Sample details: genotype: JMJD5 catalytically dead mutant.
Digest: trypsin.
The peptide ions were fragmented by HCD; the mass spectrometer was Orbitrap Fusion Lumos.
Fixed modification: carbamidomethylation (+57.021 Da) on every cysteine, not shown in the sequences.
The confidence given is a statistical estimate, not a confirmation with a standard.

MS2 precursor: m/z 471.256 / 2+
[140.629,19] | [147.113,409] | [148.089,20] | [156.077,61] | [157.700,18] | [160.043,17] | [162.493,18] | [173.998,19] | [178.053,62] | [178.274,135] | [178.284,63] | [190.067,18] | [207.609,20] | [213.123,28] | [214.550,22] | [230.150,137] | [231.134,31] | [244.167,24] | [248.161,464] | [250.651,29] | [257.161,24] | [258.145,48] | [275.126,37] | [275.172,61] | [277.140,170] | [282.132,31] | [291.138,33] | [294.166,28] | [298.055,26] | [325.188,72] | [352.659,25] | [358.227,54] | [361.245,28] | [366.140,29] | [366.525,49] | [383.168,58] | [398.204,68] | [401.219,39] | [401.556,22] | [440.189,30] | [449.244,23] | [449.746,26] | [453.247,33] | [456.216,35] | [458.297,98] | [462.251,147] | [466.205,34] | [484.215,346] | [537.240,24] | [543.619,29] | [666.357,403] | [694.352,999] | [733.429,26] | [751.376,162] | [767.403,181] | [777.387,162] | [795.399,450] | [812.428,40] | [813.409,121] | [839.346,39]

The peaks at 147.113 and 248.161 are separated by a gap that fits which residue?
The difference is 101.048, which corresponds to threonine (T), residue mass 101.048.

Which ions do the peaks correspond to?
147.113	y_1
248.161	y_2
361.245	y_3
458.297	y_4
358.227	y_6^2
383.168	b_3
484.215	b_4
291.138	b_5^2
694.352	b_6
795.399	b_7
398.204	b_7^2
230.150	y_2-H2O
231.134	y_2-NH3
366.140	b_3-NH3
466.205	b_4-H2O
282.132	b_5-H2O^2
777.387	b_7-H2O
666.357	a_6
767.403	a_7
462.251	p-H2O^2

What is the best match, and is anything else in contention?
1) [Gln->pyro-Glu]-QDRTPLTK - 99%

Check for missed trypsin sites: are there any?
1 missed: after R3.

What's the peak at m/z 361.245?
Peak m/z 361.245 -> y_3: the last 3 residues (LTK), charge 1+.